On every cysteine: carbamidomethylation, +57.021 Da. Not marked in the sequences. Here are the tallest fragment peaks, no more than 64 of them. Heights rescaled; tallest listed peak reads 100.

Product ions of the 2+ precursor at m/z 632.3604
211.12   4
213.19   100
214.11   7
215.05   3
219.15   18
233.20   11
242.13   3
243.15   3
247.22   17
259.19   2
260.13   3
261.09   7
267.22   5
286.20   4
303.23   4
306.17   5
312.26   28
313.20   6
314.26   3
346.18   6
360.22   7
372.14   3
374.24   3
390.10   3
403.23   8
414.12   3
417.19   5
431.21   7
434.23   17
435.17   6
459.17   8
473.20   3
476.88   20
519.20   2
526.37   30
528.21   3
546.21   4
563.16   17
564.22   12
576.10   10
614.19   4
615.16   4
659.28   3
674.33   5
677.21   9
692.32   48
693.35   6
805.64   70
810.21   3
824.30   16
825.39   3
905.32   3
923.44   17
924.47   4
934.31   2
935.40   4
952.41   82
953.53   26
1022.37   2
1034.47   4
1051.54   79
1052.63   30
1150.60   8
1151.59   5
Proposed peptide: IVVFIEEMRK (0.99)
Modifications: none | Formula: C58H98N14O15S | Calculated mass: 1262.7057 Da | Explained intensity: 75% | Bonds covered: 8 of 9 | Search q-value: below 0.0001 | Protein match: 2-hydroxymuconate tautomerase (ywhB, P70994) | Observed mass: 1262.706 Da | Order not shown by the fragments: R9-K10
Fragment annotation:
211.12   4 = unknown
213.19   100 = b(2)
214.11   7 = unknown
215.05   3 = unknown
219.15   18 = unknown
233.20   11 = unknown
242.13   3 = unknown
243.15   3 = unknown
247.22   17 = unknown
259.19   2 = unknown
260.13   3 = unknown
261.09   7 = unknown
267.22   5 = unknown
286.20   4 = y(2)-NH3
303.23   4 = y(2)
306.17   5 = unknown
312.26   28 = b(3)
313.20   6 = unknown
314.26   3 = unknown
346.18   6 = unknown
360.22   7 = unknown
372.14   3 = unknown
374.24   3 = unknown
390.10   3 = unknown
403.23   8 = y(6)++
414.12   3 = unknown
417.19   5 = y(3)-NH3
431.21   7 = a(4)
434.23   17 = y(3)
435.17   6 = y(3) isotope
459.17   8 = b(4)
473.20   3 = unknown
476.88   20 = y(7)++
519.20   2 = unknown
526.37   30 = y(8)++
528.21   3 = unknown
546.21   4 = y(4)-NH3
563.16   17 = y(4)
564.22   12 = unknown
576.10   10 = y(9)++
614.19   4 = unknown
615.16   4 = unknown
659.28   3 = unknown
674.33   5 = y(5)-H2O
677.21   9 = unknown
692.32   48 = y(5)
693.35   6 = y(5) isotope
805.64   70 = y(6)
810.21   3 = unknown
824.30   16 = unknown
825.39   3 = unknown
905.32   3 = unknown
923.44   17 = unknown
924.47   4 = unknown
934.31   2 = unknown
935.40   4 = y(7)-NH3
952.41   82 = y(7)
953.53   26 = y(7) isotope
1022.37   2 = unknown
1034.47   4 = y(8)-NH3
1051.54   79 = y(8)
1052.63   30 = y(8) isotope
1150.60   8 = y(9)
1151.59   5 = y(9) isotope

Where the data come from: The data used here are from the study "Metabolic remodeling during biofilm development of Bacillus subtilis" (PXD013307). The sample is from Bacillus subtilis subsp. subtilis NCIB 3610 = ATCC 6051 = DSM 10. Conditions of this sample: strain: NCIB 3610; material: pellicle biofilm cells; time: 28 h. Digestion of the proteins employed trypsin. Fragmentation: HCD. The fragment scans are low resolution (about ±0.5 m/z).